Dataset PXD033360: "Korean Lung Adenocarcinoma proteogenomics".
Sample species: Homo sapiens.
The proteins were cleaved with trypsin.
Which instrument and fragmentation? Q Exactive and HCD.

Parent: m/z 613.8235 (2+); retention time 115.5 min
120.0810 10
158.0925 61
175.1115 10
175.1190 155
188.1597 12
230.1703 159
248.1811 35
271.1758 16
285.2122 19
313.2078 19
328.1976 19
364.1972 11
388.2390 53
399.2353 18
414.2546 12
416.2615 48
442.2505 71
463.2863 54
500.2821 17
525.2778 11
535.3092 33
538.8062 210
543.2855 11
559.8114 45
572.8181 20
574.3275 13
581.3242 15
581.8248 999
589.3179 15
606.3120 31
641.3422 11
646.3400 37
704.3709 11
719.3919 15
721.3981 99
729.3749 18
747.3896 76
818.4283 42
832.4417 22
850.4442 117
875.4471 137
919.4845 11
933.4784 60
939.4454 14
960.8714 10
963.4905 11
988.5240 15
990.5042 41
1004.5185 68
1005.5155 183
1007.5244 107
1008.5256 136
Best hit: [TMT6plex]-M[Oxidation]EFGTAGLR
Posterior probability: 0.99
Monoisotopic mass: 1225.6328 Da | Precursor error: -0.3 ppm | Matched intensity: 62% | From protein: Phosphopentomutase (PGM2, Q96G03)
Peak annotations: 581.8248 = precursor-CH4SO++, 230.1703 = tag ion, 175.1190 = y1, 875.4471 = b7-CH4SO, 850.4442 = y8, 721.3981 = y7, 747.3896 = b5-CH4SO, 442.2505 = b2-CH4SO, 158.0925 = y1-NH3, 416.2615 = y4, 818.4283 = b6-CH4SO, 646.3400 = b4-CH4SO, 328.1976 = y3-NH3, 399.2353 = y4-NH3, 500.2821 = y5-NH3, 271.1758 = y2-NH3, 589.3179 = b3-CH4SO, 988.5240 = b8-CH4SO, 939.4454 = b7, 574.3275 = y6, 704.3709 = y7-NH3, 120.0810 = imm F